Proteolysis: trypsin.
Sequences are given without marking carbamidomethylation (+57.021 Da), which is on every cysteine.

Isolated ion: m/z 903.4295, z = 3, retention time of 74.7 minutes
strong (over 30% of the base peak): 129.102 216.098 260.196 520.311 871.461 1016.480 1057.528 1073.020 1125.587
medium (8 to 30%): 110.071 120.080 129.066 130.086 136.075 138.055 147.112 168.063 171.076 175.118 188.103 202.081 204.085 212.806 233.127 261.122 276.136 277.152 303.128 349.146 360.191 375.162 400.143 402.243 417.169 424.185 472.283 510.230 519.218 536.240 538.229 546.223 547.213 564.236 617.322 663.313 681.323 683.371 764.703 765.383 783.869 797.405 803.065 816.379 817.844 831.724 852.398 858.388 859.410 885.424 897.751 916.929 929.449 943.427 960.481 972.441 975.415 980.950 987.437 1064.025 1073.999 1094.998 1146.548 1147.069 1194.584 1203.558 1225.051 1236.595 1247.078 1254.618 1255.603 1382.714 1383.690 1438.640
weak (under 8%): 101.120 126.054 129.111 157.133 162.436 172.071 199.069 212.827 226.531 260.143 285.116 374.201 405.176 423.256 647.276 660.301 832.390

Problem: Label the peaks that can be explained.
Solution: y1 +K = 147.112, y2 +L = 260.196, y3 +Y = 423.256, y4 +P = 520.311, y5 +Y = 683.371, y6 +N = 797.405, y7 +Y = 960.481, y8 +P = 1057.528, y9 +H = 1194.584, y11 +ED = 1438.640, y12(2+) +K = 783.869, y13(2+) +H = 852.398, y14(2+) +E = 916.929, y15(2+) +Q = 980.950, y16(2+) +A = 1016.480, y17(2+) +I = 1073.020, y18(2+) +F = 1146.548, y19(2+) +N = 1203.558, y20(2+) +S = 1247.078, y20(3+) = 831.724, b2 +TN = 216.098, b3 +S = 303.128, b4 +N = 417.169, b5 +F = 564.236, b18(2+) = 1094.998, b20(2+) +PY = 1225.051, y1-H2O = 129.102, y1-NH3 = 130.086, y15-NH3(2+) = 972.441, y17-H2O(2+) = 1064.025, b2-NH3 = 199.069, b3-H2O = 285.116, b4-NH3 = 400.143, b5-H2O = 546.223, b5-NH3 = 547.213, b6-NH3 = 660.301, b8-H2O = 858.388, b8-NH3 = 859.410, b9-H2O = 987.437, b14-NH3(2+) = 817.844, a2 = 188.103, a5 = 536.240, prec-NH3(3+) = 897.751, internal-NS = 202.081, internal-PY-CO = 233.127, internal-PY = 261.122, internal-YL = 277.152, internal-SNF = 349.146, internal-PYN = 375.162, internal-YPY = 424.185, internal-HKED = 510.230, internal-PYNY = 538.229, Imm-H = 110.071, Imm-F = 120.080, Imm-Y = 136.075

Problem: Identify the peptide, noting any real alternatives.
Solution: TNSNFIAQEHKEDHPYNYPYLK
Match confidence: secure, 99%